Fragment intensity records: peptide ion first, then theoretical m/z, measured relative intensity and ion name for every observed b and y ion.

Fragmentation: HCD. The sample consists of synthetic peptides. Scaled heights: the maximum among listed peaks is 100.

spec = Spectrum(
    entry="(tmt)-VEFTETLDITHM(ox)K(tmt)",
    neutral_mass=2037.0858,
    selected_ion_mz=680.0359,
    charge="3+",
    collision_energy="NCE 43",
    peak_mz=[329.239,330.689,376.276,381.212,458.281,523.311,605.350,660.370,706.397,761.418,835.440,936.488,1049.572,1164.599,1277.683],
    intensity=[52,21,100,4,82,18,45,5,36,2,46,23,5,32,2],
    ann=["b1","y3++","y1","y4++","b2","y2","b3","y3","b4","y4","b5","b6","b7","b8","b9"]
)

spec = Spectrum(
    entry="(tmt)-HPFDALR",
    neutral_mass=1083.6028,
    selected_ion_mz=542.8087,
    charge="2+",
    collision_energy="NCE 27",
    peak_mz=[175.119,288.203,359.240,363.692,367.229,399.211,455.753,464.282,474.267,611.350,621.336,718.388,726.377,797.414,910.498],
    intensity=[46,7,74,20,73,22,3,2,3,3,3,100,50,18,14],
    ann=["y1","y2","y3","b4++","b1","b5++","b6++","b2","y4","b3","y5","y6","b4","b5","b6"]
)

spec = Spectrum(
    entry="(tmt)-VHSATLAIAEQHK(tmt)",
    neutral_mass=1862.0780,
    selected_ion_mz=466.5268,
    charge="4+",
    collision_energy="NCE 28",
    peak_mz=[233.652,257.171,277.168,312.687,321.200,329.239,363.211,376.276,385.722,419.753,421.240,455.271,466.298,477.782,511.813,513.301,547.332,553.330,569.843,611.853,620.367,624.367,641.393,655.885,699.401,725.414,770.436,838.498,841.473,909.536,1025.594],
    intensity=[33,21,44,51,5,12,39,44,7,17,40,40,45,43,11,100,8,7,48,9,53,17,9,14,5,9,6,2,11,7,3],
    ann=["b2++","y2++","b3++","b4++","y3++","b1","b5++","y1","y4++","b6++","y5++","b7++","b2","y6++","b8++","y7++","b9++","b3","y8++","b10++","y9++","b4","y3","y10++","y11++","b5","y4","b6","y5","b7","y7"]
)

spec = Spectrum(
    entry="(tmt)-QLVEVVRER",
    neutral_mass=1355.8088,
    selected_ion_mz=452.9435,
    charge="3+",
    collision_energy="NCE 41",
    peak_mz=[175.119,230.635,280.169,304.162,329.703,358.229,394.225,443.759,460.263,471.313,500.301,527.335,559.331,570.381,591.856,658.399,699.424,787.442,798.492,886.510,897.561,999.595],
    intensity=[43,2,3,13,22,100,3,5,2,77,11,2,4,29,3,5,28,7,5,7,2,5],
    ann=["y1","y3++","y4++","y2","y5++","b1","y6++","y7++","y3","b2","y8++","b7++","y4","b3","b8++","y5","b4","y6","b5","y7","b6","y8"]
)